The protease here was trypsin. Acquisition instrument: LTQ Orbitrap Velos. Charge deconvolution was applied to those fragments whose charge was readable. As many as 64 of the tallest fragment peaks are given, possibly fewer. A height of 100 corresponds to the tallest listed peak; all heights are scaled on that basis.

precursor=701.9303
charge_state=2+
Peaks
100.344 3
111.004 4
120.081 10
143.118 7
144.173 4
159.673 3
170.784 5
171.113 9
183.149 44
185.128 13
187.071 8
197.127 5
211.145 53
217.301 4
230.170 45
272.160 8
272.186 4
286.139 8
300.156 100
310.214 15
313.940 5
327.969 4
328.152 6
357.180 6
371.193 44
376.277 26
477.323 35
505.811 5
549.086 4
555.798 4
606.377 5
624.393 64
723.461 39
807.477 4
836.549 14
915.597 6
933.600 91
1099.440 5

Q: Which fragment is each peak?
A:
mz,ion
376.277,y1+
477.323,y2+
624.393,y3+
723.461,y4+
836.549,y5+
933.600,y6+
187.071,b2+
300.156,b3+
371.193,b4+
606.377,y3-H2O+
272.160,a3+
143.118,internal-AV-CO
171.113,internal-AV
183.149,internal-PL-CO
185.128,internal-IA
197.127,internal-VP
211.145,internal-PL
310.214,internal-VPL
120.081,Imm-F
230.170,intact tag

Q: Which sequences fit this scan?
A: ADIAVPLVFTK[TMT6plex] (prob. 0.99)

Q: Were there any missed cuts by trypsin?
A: There are none.

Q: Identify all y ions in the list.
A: y1, y2, y3, y4, y5 and y6.

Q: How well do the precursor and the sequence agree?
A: m/z (calc) = 701.9290; error = +1.9 ppm.

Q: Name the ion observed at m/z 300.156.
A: Peak at m/z 300.156, assigned b3+: the first 3 residues (ADI), charge 1+.